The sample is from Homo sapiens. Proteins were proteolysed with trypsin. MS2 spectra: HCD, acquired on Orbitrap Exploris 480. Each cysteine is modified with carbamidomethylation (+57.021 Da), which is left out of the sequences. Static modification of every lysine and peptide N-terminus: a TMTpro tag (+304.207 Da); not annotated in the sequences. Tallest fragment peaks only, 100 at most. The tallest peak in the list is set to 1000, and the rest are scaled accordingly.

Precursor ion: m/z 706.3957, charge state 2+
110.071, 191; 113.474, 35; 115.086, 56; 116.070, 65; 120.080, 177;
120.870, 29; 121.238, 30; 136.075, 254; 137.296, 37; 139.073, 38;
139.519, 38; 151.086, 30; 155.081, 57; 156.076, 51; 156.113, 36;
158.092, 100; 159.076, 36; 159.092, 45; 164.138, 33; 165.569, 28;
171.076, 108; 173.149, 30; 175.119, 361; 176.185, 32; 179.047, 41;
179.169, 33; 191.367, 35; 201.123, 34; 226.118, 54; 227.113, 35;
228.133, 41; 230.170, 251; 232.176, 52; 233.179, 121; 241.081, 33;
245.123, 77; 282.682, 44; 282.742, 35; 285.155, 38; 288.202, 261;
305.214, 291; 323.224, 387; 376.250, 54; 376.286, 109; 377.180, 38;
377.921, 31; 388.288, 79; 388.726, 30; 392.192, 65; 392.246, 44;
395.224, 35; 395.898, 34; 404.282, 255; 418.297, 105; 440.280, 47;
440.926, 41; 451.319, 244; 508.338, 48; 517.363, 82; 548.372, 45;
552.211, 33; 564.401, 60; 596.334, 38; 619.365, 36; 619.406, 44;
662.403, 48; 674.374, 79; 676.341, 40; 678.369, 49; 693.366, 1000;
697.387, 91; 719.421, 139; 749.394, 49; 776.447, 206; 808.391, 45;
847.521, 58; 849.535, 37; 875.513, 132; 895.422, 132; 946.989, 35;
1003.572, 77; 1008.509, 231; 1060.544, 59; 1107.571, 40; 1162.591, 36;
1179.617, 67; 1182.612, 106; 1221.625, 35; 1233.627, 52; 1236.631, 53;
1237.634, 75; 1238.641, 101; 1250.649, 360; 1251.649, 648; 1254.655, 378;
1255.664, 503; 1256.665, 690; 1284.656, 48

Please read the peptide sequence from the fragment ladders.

Precursor m/z = 706.3957, charge = 2+, neutral mass = 1410.777 Da.

Take water plus a proton (19.018) as the start and read the y series from the C-terminus:
y1 175.119: +156.101 = R
y? 693.366: +518.247 = a gap, not read here
y? 808.391: +115.025 = tentatively D
y? 895.422: +87.031 = S
y? 1008.509: +113.087 = L/I
Last y -> MH+ (whole peptide): 403.28 = V with the terminal +304.21

The b series goes from the N-terminus, and its starting value is a proton (1.007):
b1 404.282: +403.275 = V with the terminal +304.21
b2 517.363: +113.081 = L/I
b4 719.421: +202.058 = maybe A + M, or D + S; order not shown
b5 776.447: +57.026 = G
b6 875.513: +99.066 = V
b7 1003.572: +128.059 = Q
Gap between the last b ion and the whole peptide (MH+, less water): 390.20 = a gap, not read here

Between the cleavages of b 1003.572 and y 175.119, by the precursor mass: 234.10 = maybe A + Y, or F + S, or H + P; order not shown

Partial sequence: VLS{115.025}GVQ{234.10}R. Read L as L or I.

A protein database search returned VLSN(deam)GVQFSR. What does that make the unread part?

- N(deam): calculated 115.027, observed 115.025
- FS: calculated 234.100, observed 234.10
Total: 1410.779 Da calculated, 1410.777 Da from the precursor.

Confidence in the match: very strong
Matched peaks:
- 120.08: imm. F
- 158.09: y1-NH3
- 175.12: y1
- 245.12: y2-NH3
- 285.16: internal GVQ
- 305.21: intact tag
- 376.29: a1
- 392.19: y3-NH3
- 404.28: b1
- 517.36: b2
- 676.34: y6-NH3
- 693.37: y6
- 697.39: p-H2O++
- 719.42: b4
- 776.45: b5
- 808.39: y7
- 847.52: a6
- 875.51: b6
- 895.42: y8
- 1003.57: b7
- 1008.51: y9